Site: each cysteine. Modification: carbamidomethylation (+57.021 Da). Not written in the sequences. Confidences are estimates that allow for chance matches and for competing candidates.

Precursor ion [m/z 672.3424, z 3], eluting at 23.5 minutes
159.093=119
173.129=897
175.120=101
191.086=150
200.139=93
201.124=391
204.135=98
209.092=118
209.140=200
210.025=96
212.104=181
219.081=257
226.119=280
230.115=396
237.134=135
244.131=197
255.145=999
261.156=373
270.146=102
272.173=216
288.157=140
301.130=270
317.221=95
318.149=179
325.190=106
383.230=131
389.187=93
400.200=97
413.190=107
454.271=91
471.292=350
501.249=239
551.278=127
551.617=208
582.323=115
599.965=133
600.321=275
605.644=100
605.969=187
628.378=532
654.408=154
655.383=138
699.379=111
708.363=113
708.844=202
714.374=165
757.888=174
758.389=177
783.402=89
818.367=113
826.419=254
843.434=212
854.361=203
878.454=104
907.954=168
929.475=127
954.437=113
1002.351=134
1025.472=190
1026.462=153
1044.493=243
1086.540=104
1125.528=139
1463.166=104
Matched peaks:
mz,ion
261.156,y2 +NK
471.292,y4 +PL
714.374,y6 +DQ
843.434,y7 +E
1086.540,y9 +DK
708.363,y12++ +SLE
757.888,y13++ +V
826.419,y14++ +H
551.278,y14+++
907.954,y15++ +Y
201.124,b2 +SL
501.249,b4 +YH
600.321,b5 +V
929.475,b8 +SLE
1044.493,b9 +D
708.844,b12++ +KED
244.131,y2-NH3
454.271,y4-NH3
582.323,y5-NH3
173.129,a2
325.190,PLN internal
400.200,YHV internal
551.617,y14+++ isotope
758.389,y13++ isotope
Call: SLYHVSLEDKEDQPLNK
Estimated confidence: secure
Modified residues: none
Theoretical neutral mass: 2014.0007 Da
Mass error: +2.3 ppm
Precursor neutral mass: 2014.005 Da
Order taken from the database: S1-L2, S6-E8, P14-L15, N16-K17

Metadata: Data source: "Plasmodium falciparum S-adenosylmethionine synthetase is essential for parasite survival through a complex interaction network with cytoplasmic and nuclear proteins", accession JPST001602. Sample details: organism: Plasmodium falciparum; strain: NF54; extract: streptavidin pull-down of biotinylated proteins; method: nanoLC-MS/MS Orbitrap Exploris 480 DDA positive mode. Proteins were digested with trypsin. Fragmentation was done with HCD.